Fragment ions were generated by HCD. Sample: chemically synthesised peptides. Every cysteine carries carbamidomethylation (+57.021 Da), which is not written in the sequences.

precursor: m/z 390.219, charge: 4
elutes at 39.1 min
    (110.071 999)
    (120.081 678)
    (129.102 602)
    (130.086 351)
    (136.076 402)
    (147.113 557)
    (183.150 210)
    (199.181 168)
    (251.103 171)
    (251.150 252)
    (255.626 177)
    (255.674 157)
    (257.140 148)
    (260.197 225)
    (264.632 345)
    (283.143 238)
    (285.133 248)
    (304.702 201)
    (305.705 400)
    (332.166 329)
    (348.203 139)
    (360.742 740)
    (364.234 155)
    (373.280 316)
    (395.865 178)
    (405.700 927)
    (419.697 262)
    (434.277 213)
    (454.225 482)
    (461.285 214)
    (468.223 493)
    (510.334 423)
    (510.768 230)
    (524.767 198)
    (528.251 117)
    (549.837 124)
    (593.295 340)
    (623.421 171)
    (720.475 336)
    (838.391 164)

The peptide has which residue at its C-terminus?
Lysine (K).

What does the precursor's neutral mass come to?
Neutral mass = 4 × (m/z − 1.00728) = 1556.847 Da.

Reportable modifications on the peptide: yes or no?
The answer is no.

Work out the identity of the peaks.
* 147.113 = y1 +K
* 260.197 = y2 +I
* 373.280 = y3 +L
* 510.334 = y4 +H
* 255.674 = y4++
* 623.421 = y5 +I
* 720.475 = y6 +P
* 360.742 = y6++
* 434.277 = y7++ +F
* 285.133 = b2 +HF
* 528.251 = b4 +KD
* 264.632 = b4++
* 838.391 = b6 +YF
* 419.697 = b6++
* 468.223 = b7++ +P
* 524.767 = b8++ +I
* 593.295 = b9++ +H
* 395.865 = b9+++
* 129.102 = y1-H2O
* 130.086 = y1-NH3
* 255.626 = b4-H2O++
* 257.140 = a2
* 251.150 = int. IH
* 348.203 = int. PIH
* 364.234 = int. IHL
* 461.285 = int. PIHL
* 110.071 = imm H
* 120.081 = imm F
* 136.076 = imm Y

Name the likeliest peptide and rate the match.
1) HFKDYFPIHLIK, probability 0.99

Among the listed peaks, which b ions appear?
b2, b4, b6, b7, b8 and b9.

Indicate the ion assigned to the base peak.
m/z 110.071 is due to imm H, that is, the immonium ion of histidine.

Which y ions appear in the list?
y1, y2, y3, y4, y5, y6 and y7.

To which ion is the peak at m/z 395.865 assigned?
m/z 395.865: b9+++, the first 9 residues (HFKDYFPIH), charge 3+.